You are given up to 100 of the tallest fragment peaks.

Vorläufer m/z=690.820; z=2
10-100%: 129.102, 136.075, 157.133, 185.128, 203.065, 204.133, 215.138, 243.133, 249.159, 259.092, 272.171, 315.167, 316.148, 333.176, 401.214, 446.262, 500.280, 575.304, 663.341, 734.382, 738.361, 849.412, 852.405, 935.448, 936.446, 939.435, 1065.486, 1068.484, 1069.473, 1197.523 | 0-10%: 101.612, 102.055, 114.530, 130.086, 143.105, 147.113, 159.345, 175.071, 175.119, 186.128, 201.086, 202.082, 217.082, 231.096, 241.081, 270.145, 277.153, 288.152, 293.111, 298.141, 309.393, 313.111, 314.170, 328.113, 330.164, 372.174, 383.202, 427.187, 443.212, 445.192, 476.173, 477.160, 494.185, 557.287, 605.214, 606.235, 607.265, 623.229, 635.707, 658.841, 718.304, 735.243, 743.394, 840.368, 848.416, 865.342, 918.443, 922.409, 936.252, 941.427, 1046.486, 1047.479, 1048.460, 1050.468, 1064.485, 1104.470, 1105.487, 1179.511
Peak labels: 147.11 [y1+ +K] | 204.13 [y2+ +G] | 840.37 [y7+] | 941.43 [y8+ +T] | 1104.47 [y9+ +Y] | 277.15 [b2+ +YL] | 129.10 [y1-H2O+] | 130.09 [y1-NH3+] | 249.16 [a2+] | 102.06 [E immonium] | 136.08 [Y immonium]
Best candidate: YLYTTEEYNGK 0.90
Mods: none; Calculated mass: 1379.6245 Da; Matched intensity: 12%; Bond coverage: 5 of 10; Source protein: Signal transduction histidine-protein kinase/phosphatase DegS (BATR1942_15645, A0ABM5M1Q8); Residues: 260-270; Measured neutral mass: 1379.625 Da
Probably mixed in: ALEESNYELEGK (2+, m/z 691.33): 185.13 [b2+] | 314.17 [b3+] | 333.18 [y3+] | 443.21 [b4+] | 446.26 [y4+] | 575.30 [y5+] | 738.36 [y6+] | 852.41 [y7+] | 939.44 [y8+] | 1068.48 [y9+] | 1197.52 [y10+]

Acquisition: The sample comes from Bacillus atrophaeus ATCC 9372. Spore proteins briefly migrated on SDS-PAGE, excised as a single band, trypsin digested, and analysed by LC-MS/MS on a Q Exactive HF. The sample: strain: ATCC 9372; material: spores; extract: SDS-PAGE single band, trypsin digest. The peptides come from proteins digested with trypsin. The instrument in this experiment was Q Exactive HF.